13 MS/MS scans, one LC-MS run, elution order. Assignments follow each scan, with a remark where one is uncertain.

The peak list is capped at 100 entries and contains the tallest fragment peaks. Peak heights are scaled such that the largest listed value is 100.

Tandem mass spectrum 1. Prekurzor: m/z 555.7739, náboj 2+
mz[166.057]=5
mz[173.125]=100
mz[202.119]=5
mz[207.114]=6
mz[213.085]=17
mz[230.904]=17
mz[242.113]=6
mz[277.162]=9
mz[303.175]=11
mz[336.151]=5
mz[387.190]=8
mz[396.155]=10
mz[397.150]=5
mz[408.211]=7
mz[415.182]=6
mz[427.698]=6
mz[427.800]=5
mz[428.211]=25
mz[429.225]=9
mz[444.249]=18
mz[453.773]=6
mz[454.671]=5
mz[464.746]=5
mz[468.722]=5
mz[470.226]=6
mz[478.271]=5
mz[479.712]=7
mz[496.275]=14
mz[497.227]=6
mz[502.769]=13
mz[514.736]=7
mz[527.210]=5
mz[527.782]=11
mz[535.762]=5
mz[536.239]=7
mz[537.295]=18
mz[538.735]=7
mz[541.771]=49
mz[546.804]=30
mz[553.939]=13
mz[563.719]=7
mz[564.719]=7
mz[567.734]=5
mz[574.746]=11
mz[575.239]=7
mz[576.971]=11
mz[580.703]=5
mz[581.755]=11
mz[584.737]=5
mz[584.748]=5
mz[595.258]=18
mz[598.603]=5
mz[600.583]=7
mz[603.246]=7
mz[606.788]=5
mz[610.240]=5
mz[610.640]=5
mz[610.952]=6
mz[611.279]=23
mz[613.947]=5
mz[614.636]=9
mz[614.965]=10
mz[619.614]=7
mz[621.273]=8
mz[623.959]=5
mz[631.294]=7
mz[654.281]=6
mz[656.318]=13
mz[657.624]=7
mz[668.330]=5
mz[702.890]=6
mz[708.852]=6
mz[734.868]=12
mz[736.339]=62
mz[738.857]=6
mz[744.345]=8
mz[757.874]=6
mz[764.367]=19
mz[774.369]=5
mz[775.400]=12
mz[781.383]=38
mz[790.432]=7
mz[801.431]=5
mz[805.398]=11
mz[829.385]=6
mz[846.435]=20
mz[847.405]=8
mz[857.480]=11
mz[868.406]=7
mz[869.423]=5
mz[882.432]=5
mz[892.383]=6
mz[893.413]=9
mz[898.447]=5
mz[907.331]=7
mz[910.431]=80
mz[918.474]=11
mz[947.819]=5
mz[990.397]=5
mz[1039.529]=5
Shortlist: no reliable match

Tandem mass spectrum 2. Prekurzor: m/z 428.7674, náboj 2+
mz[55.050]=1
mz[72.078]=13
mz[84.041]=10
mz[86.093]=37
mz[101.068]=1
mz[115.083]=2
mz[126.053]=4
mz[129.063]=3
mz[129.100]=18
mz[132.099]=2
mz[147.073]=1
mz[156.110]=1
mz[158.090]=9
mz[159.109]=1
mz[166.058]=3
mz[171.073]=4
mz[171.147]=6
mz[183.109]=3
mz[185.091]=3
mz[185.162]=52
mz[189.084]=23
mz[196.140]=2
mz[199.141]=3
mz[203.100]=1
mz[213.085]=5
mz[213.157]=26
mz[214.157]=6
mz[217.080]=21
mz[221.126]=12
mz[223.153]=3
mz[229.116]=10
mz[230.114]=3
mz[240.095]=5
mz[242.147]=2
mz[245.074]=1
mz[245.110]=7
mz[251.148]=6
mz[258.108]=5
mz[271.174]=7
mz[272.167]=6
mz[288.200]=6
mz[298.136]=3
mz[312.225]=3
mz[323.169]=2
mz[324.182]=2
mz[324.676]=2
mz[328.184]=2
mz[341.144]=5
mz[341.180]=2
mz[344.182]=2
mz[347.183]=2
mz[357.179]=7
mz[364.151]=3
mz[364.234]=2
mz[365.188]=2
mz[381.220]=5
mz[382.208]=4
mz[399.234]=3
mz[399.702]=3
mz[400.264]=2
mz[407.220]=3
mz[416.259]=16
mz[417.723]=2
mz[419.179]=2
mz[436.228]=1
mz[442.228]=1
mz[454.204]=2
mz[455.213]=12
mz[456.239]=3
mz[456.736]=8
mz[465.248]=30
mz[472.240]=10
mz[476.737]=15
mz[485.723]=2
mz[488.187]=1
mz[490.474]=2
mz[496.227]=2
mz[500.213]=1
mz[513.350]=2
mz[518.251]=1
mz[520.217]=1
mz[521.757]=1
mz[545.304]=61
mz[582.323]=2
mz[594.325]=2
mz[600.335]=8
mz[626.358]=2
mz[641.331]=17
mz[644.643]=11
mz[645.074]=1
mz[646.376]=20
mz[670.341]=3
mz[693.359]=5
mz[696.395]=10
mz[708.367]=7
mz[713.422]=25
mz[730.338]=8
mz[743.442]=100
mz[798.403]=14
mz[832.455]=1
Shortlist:
1. IVVEQIR, 0.65
2. something unlisted, 0.35
Peak identities: y6 743.442, y4 545.304, a2 185.162, imm L/I 86.093, b2 213.157, y3 416.259, imm V 72.078, y1-NH3 158.090, y2-NH3 271.174, y2 288.200, y3-NH3 399.234, int. VVEQ 456.239, b3 312.225, int. VVE 328.184, y5-H2O 626.358

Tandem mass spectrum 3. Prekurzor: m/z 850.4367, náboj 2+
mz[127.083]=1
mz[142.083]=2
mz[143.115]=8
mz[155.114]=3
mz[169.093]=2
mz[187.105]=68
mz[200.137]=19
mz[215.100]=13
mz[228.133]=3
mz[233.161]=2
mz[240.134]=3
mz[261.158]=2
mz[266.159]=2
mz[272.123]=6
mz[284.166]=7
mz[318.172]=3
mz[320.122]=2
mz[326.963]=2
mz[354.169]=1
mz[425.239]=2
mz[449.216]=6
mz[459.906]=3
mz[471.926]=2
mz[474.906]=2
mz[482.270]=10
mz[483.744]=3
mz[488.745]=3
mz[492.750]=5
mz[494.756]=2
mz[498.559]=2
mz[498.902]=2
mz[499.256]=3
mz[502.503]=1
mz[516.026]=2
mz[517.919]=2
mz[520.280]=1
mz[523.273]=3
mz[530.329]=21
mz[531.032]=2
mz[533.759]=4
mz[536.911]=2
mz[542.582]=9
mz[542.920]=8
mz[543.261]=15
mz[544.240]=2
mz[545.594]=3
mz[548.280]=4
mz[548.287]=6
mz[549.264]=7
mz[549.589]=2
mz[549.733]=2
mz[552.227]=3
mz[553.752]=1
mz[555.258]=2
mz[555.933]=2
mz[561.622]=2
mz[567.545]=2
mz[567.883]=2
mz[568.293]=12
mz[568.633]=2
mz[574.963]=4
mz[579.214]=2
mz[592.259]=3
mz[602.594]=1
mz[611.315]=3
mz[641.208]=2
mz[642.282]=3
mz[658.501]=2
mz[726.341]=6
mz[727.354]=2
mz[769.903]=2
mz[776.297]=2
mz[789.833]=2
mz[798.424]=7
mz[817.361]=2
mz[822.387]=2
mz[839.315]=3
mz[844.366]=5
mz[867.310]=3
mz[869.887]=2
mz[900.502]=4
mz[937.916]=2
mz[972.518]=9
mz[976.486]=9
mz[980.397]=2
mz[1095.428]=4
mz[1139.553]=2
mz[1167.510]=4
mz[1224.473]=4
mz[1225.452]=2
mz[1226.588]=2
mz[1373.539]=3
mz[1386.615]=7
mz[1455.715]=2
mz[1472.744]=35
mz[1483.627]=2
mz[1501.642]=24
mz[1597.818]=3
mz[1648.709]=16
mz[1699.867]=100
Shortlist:
1. NINEEKPDLVVMGNK, 0.90
Mods: none
Error: -1.3 ppm
Peak identities: prec 1699.867, y13 1472.744, a2 200.137, b10-NH3++ 568.293, y9 972.518, y4 449.216, y5 548.287, b2 228.133, y3 318.172, y13-NH3 1455.715, y2 261.158

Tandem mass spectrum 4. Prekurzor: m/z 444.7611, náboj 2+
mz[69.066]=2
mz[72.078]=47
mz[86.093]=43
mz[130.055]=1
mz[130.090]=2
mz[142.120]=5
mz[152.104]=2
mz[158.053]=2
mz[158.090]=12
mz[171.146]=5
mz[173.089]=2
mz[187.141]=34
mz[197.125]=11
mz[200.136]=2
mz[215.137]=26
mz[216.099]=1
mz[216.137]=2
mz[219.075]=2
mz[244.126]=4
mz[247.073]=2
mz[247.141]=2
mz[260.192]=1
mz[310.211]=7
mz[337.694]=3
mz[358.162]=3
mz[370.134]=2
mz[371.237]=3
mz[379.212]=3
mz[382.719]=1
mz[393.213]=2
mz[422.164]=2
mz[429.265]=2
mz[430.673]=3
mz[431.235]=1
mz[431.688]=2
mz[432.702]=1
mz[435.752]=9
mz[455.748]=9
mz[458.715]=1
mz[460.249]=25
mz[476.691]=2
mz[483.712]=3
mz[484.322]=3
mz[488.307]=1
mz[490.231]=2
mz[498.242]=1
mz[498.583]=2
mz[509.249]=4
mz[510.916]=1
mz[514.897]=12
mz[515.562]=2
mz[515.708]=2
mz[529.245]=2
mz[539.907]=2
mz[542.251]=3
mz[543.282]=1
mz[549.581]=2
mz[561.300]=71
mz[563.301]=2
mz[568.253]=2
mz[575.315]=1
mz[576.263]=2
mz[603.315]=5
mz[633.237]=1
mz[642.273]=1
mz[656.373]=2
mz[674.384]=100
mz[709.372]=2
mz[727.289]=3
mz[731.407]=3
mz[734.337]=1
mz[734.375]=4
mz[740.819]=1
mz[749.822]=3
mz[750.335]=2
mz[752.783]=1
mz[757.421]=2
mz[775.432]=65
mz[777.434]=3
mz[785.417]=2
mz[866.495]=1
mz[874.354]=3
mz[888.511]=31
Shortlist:
1. ITLTGIDR, 0.65
2. something unlisted, 0.35
Peak identities: y6 674.384, y5 561.300, y7 775.432, imm L/I 86.093, a2 187.141, prec 888.511, b2 215.137, y4 460.249, y1-NH3 158.090, b2-H2O 197.125, prec-H2O++ 435.752, b3-H2O 310.211, y6++ 337.694, y7-H2O++ 379.212, y7-H2O 757.421, y6-H2O 656.373, b4 429.265, y5-H2O 543.282

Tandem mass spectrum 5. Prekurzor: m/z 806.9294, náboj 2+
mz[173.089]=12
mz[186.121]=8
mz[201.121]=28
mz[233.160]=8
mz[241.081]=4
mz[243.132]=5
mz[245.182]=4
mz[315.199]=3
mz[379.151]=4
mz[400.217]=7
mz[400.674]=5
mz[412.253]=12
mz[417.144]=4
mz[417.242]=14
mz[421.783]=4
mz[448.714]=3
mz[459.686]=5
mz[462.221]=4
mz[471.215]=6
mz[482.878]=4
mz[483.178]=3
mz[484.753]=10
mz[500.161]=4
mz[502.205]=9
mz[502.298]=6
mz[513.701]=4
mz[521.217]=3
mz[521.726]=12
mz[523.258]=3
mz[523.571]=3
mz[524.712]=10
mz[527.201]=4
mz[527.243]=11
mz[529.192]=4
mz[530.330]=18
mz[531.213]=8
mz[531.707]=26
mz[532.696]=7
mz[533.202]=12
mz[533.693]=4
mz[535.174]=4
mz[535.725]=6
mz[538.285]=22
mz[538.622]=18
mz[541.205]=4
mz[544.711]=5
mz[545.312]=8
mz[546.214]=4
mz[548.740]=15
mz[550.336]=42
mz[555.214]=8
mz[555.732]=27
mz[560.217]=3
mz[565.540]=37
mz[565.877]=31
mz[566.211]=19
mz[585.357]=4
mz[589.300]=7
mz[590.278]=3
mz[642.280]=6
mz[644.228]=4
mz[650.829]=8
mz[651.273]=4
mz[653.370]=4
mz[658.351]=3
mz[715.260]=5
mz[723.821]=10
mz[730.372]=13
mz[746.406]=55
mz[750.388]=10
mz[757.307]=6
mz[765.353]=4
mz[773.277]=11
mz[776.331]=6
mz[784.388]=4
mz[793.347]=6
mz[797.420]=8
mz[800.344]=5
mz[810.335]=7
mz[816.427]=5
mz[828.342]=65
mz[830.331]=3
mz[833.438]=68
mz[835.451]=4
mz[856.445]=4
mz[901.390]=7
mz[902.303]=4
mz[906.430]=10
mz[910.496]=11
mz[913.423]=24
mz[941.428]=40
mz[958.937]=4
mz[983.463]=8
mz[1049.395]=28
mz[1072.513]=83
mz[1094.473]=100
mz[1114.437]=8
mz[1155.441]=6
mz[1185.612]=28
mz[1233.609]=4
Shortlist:
1. LSINPETKPEDLTR, 0.90
Mods: none
Error: -1.6 ppm
Peak identities: b2 201.121, y10 1185.612, y6 730.372, y13++ 750.388

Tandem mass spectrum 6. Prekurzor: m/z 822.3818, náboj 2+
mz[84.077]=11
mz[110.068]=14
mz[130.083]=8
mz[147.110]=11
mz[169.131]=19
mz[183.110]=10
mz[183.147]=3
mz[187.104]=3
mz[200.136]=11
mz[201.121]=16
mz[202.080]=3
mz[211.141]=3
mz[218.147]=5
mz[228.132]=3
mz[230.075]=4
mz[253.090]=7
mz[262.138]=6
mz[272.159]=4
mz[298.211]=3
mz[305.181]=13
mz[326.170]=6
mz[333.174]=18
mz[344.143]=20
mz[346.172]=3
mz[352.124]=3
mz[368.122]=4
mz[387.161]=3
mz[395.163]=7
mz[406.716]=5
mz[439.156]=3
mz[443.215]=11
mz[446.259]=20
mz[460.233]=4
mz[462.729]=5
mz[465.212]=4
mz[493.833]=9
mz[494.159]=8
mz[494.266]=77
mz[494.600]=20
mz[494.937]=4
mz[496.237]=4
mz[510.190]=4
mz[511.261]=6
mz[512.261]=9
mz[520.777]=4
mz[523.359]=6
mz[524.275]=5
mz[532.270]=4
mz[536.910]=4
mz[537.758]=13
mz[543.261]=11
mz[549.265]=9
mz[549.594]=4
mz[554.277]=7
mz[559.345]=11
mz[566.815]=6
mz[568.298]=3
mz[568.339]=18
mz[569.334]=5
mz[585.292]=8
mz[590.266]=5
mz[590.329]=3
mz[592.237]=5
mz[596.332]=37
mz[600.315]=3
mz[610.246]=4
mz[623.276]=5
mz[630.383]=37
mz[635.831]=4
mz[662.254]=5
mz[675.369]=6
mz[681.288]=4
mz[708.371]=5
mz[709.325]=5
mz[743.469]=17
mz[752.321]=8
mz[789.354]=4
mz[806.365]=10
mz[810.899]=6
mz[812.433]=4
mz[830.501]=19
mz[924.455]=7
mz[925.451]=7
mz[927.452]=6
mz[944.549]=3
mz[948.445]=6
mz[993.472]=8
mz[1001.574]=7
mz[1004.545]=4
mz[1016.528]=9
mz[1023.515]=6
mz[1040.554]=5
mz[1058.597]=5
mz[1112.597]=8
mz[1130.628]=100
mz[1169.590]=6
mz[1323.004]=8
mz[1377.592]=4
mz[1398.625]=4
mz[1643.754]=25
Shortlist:
1. EVDNYVTDFKEER, 0.90
Mods: none
Error: +1.0 ppm
Peak identities: prec 1643.754, b3 344.143, a2 201.121, y6-NH3 806.365, y8++ 512.261, y7 isotope 925.451, y7 924.455, y8 1023.515, y7++ 462.729, y5 708.371, y11-NH3 1398.625

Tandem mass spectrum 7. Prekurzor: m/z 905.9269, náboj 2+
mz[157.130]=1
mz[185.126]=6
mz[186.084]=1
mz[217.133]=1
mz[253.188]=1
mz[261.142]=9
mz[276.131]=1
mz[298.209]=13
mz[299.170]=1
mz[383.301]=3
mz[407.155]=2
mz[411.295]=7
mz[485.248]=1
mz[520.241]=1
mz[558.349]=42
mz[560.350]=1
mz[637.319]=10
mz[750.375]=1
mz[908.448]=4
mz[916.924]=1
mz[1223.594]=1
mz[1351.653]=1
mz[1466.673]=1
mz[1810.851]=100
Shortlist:
1. TATADQDSLTGPDSIYR, 0.90
Mods: none
Error: +0.6 ppm
Peak identities: prec 1810.851, y8 908.448, y11 1223.594, y13 1466.673, y6 750.375, y12 1351.653

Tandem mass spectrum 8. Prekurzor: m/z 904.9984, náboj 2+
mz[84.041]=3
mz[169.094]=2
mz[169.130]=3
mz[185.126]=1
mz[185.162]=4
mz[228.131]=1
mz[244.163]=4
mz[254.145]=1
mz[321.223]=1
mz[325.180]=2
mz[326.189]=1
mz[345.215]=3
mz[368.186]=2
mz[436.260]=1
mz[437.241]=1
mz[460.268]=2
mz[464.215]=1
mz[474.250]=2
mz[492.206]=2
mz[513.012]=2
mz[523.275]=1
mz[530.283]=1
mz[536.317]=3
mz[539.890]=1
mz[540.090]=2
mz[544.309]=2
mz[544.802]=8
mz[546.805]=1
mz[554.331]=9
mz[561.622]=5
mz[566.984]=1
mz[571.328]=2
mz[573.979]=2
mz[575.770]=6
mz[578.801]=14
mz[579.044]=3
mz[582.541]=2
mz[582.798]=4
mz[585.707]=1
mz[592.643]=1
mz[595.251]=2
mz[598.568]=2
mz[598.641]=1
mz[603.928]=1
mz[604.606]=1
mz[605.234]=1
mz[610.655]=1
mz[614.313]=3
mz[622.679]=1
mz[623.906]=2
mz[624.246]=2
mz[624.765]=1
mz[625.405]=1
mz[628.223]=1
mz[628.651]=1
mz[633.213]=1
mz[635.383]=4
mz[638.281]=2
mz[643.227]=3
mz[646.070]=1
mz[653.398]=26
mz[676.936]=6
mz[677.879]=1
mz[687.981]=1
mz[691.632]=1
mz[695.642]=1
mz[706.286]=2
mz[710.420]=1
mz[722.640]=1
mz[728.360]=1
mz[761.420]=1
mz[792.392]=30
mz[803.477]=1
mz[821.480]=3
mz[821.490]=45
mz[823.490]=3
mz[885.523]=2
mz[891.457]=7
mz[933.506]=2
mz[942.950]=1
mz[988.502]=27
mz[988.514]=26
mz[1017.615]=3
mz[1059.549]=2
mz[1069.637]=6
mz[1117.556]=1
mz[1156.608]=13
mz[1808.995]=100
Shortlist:
1. KPINTVPAPVGNFETPK, 0.99
Mods: none
Error: -0.5 ppm
Peak identities: prec 1808.995, b8 821.490, y7 792.392, b6 653.398, y9 988.514, y11++ 578.801, y11 1156.608, b5 554.331, y8 891.457, y2 244.163, b6-H2O 635.383, b10 1017.615, b5-H2O 536.317, y3 345.215, y10 1059.549, y4 474.250, y10++ 530.283, a6 625.405, b4-NH3 436.260, b8-H2O 803.477, b3-H2O 321.223

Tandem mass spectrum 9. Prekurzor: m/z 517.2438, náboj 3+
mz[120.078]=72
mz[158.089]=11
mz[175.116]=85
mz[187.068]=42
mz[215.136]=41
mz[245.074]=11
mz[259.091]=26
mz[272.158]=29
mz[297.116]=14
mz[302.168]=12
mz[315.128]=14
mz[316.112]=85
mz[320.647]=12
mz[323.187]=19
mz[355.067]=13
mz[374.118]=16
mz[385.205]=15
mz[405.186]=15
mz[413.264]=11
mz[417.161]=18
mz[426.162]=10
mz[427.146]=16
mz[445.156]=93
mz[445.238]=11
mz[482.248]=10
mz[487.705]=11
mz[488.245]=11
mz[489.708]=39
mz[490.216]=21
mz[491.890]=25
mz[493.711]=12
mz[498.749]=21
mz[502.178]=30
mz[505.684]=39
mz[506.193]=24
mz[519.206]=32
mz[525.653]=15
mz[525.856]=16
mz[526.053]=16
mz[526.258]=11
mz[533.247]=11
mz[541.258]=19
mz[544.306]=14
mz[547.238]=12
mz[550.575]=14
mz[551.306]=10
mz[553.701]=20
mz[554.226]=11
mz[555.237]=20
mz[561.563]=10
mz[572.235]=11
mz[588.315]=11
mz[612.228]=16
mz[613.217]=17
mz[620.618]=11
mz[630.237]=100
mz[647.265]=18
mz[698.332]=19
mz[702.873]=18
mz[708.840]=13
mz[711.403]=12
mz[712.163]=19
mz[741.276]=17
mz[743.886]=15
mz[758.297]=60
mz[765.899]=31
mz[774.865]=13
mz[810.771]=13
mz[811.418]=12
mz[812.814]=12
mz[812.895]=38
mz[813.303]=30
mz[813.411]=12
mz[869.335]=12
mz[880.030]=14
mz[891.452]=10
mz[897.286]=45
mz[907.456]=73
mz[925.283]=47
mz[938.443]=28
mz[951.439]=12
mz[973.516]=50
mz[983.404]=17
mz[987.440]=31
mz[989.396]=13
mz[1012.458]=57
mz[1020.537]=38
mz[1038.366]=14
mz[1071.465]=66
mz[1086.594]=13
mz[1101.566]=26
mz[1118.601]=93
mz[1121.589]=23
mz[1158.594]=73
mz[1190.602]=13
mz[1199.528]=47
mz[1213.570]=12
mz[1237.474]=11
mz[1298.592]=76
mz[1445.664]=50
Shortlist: not identified

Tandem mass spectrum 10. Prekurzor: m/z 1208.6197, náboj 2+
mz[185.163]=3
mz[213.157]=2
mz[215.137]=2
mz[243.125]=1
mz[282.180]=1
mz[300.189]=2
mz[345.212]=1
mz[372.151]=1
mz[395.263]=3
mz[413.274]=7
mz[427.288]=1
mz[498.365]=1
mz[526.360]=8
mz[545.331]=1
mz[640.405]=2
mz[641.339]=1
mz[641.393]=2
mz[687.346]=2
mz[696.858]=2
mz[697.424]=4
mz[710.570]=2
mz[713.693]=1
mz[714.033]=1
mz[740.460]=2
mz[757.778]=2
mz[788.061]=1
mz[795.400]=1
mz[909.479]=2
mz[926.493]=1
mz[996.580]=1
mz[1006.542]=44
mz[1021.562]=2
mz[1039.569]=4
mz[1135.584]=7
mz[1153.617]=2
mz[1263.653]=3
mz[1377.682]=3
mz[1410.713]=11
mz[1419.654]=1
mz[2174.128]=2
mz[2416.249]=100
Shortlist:
1. ELESKPELINQEPYNSWLVK, 0.90
Mods: none
Error: -3.0 ppm
Peak identities: prec 2416.249, y8 1006.542, b12 1410.713, y9 1135.584, b9 1039.569, y10 1263.653, y11 1377.682, a2 215.137, y18 2174.128, y7 909.479, b9-H2O 1021.562, b10 1153.617, b12-H2O++ 696.858, b11++ 641.339, b8 926.493, int. NQE 372.151, b7-H2O 795.400

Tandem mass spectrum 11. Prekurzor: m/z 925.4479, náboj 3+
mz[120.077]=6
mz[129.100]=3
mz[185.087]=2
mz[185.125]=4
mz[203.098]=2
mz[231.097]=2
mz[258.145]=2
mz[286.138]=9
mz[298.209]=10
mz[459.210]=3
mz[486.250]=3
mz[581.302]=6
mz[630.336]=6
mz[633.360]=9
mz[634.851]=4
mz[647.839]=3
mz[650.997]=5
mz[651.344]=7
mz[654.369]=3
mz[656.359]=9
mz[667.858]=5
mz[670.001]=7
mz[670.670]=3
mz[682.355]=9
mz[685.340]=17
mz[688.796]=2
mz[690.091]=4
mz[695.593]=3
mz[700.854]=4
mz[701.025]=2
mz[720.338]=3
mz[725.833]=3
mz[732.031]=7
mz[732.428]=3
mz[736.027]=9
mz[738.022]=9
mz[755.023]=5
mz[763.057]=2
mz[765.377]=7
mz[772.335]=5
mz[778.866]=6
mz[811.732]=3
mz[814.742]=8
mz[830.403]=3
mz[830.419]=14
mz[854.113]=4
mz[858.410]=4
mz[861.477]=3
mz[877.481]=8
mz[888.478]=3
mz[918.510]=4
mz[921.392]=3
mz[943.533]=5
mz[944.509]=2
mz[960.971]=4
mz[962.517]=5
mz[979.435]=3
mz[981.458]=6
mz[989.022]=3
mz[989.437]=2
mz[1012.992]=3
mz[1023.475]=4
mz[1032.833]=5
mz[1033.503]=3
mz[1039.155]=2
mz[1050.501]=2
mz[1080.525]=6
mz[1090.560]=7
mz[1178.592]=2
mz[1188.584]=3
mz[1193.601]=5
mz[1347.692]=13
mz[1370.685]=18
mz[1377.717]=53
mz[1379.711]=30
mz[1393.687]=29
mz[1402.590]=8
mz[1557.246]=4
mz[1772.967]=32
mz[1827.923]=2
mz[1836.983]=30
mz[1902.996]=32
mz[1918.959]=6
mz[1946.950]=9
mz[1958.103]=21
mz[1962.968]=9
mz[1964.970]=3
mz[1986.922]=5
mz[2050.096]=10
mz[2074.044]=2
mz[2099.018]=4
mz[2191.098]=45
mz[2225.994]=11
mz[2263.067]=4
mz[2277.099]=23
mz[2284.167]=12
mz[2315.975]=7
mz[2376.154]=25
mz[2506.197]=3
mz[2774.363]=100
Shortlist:
1. DGIILSNAGHFNNEIDLDKLETMSK, 0.60
2. something unlisted, 0.40
Peak identities: prec 2774.363, y21 2376.154, y22+++ 830.419, b3 286.138, b20++ 1090.560, y10-H2O++ 581.302, y20 2263.067, b18-H2O++ 960.971, y21++ 1188.584, a3 258.145

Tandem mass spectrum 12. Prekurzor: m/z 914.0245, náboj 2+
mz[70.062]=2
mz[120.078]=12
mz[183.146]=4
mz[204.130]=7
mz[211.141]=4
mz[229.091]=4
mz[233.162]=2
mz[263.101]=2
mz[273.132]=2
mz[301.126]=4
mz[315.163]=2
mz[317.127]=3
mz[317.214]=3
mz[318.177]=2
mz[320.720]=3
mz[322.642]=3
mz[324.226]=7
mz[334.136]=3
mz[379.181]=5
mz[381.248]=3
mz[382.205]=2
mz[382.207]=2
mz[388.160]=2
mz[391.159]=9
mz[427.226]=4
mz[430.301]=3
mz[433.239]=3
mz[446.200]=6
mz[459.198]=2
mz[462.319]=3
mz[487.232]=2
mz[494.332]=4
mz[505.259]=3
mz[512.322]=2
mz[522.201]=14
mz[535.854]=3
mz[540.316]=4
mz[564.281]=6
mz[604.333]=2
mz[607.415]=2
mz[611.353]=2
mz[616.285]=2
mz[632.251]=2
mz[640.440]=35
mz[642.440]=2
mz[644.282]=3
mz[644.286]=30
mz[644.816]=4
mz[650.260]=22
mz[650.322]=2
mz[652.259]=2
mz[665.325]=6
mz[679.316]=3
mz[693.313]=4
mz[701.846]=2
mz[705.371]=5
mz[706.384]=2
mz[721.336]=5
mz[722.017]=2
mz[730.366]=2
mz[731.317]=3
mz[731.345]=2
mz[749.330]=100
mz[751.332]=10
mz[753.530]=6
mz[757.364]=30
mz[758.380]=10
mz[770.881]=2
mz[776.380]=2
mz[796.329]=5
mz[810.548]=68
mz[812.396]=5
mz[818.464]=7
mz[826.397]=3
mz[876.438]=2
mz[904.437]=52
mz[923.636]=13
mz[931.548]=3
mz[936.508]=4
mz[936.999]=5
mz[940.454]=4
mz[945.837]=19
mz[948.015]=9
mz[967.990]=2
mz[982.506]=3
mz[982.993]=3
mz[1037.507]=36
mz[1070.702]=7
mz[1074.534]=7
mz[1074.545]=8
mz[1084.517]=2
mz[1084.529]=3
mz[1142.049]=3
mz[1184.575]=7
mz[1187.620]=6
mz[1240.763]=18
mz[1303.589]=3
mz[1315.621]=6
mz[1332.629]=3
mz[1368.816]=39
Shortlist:
1. HYSAQGLFIGLPILIGK, 0.99
Mods: none
Error: -6.0 ppm
Peak identities: y8 810.548, b8 904.437, y6 640.440, b7 757.364, y9 923.636, imm F 120.078, y10 1070.702, b10 1074.534, int. LPI 324.226, y2 204.130, b11 1187.620, y7 753.530, b2 301.126, int. PILIG 494.332, y9++ 462.319, y4 430.301, int. IGLP 381.248, b6 644.282, y10++ 535.854, y3 317.214, a8 876.438, a2 273.132, b4 459.198, b3 388.160, a6 616.285

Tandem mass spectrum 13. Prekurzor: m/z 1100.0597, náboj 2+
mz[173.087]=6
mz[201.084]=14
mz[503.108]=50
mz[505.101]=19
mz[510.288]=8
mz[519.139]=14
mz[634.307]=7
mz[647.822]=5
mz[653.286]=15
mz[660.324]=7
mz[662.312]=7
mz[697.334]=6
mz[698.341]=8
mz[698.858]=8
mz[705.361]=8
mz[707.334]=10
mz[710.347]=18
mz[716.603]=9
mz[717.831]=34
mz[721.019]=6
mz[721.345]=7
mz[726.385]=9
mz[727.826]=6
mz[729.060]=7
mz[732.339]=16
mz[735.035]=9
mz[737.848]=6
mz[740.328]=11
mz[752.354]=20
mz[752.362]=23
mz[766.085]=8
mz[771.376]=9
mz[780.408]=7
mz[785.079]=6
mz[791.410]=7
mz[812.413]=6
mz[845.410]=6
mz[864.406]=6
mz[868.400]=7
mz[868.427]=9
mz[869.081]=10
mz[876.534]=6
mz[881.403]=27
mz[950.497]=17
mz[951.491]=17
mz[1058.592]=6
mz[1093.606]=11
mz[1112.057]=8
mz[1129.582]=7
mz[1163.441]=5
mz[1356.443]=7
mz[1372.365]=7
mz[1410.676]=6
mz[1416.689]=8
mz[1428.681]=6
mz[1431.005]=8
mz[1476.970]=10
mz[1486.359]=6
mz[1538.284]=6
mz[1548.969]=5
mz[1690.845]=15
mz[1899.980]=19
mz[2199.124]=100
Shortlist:
1. AEVPLPVGIVDEVEVDFDTR, 0.90
Mods: none
Error: -2.7 ppm
Peak identities: prec 2199.124, y7 881.403, y6 752.354, y17 1899.980, y12-NH3++ 710.347, y17++ 950.497, y5 653.286, b2 201.084, b5 510.288, y11++ 662.312, b9 876.534, y15++ 845.410

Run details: Taxonomy: Cuniculiplasma divulgatum. Recorded for this sample: strain: S5 (JCM 30642T); material: cells; medium: modified DSMZ medium 88. Digest: trypsin.